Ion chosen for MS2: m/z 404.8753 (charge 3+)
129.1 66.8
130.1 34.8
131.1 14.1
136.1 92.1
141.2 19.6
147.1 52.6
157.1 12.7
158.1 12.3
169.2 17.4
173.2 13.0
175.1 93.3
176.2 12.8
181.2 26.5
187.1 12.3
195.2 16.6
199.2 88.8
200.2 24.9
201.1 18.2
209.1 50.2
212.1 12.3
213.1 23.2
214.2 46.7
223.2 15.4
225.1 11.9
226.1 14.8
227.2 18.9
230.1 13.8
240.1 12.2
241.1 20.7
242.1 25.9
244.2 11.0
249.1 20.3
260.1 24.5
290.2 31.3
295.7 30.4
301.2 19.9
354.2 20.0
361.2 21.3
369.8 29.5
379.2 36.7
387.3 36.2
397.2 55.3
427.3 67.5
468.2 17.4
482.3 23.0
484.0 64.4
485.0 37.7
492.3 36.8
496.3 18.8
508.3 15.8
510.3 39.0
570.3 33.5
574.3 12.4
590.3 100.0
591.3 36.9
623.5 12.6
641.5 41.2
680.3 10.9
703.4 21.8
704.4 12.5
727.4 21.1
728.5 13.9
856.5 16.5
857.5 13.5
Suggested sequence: HATSLIYHDR, 0.99
Modifications: none | Elemental formula: C53H81N17O16 | Error: -0.5 ppm | Matched intensity: 45% | From protein: Zinc finger protein 607 (ZNF607, Q96SK3) | Position in protein: 572-581 | Organism: Homo sapiens | Order taken from the database: H1-A2, T3-S4
Interpreted peaks: 175.1 is y1 | 290.2 is y2 | 427.3 is y3 | 214.2 is y3(2+) | 590.3 is y4 | 295.7 is y4(2+) | 703.4 is y5 | 209.1 is b2 | 397.2 is b4 | 199.2 is b4(2+) | 510.3 is b5 | 623.5 is b6 | 157.1 is y1-H2O | 379.2 is b4-H2O | 181.2 is a2 | 136.1 is immonium Y | 591.3 is y4 M+1 | 704.4 is y5 M+1

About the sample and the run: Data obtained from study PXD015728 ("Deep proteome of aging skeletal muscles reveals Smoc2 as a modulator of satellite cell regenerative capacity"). Derived from Homo sapiens. Proteins were subjected to digestion with trypsin. The experiment used Orbitrap Fusion Lumos as its mass spectrometer. Fragment m/z values are accurate only to about 0.5.